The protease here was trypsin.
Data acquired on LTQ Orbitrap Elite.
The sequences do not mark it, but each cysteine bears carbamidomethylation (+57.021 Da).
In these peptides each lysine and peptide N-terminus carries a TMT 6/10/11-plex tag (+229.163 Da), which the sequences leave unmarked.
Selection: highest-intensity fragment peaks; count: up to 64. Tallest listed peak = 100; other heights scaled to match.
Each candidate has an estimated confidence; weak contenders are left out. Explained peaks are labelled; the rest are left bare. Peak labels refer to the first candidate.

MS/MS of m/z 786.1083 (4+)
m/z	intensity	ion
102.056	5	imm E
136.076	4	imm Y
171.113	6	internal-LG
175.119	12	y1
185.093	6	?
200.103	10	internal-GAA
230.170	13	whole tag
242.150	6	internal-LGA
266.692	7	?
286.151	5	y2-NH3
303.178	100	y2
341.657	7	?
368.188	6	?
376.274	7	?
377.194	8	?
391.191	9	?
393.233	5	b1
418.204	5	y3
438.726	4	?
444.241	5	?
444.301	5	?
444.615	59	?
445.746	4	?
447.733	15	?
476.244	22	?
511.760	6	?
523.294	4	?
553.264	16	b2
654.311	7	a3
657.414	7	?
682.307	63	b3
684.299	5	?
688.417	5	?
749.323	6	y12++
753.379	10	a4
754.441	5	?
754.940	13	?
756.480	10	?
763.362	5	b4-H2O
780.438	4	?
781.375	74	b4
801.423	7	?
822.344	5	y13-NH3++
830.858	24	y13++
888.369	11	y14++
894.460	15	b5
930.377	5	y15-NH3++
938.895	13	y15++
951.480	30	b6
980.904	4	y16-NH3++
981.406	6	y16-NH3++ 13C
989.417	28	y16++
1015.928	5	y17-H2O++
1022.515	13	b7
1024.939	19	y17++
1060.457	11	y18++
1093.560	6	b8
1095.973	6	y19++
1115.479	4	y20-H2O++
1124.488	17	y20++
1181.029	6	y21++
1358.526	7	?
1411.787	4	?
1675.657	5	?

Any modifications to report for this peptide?
Nope.

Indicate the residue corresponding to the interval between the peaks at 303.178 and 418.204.
The separation is 115.026, consistent with aspartate (D) at residue mass 115.027.

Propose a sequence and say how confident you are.
YCEVLGAAATTDYNNNHEGREEDQR - 0.99

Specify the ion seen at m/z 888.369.
You are looking at y14++ at m/z 888.369, which corresponds to the last 14 residues (DYNNNHEGREEDQR), charge 2+.

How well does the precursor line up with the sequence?
Taking 786.1087 as the calculated m/z, the error equals -0.5 ppm.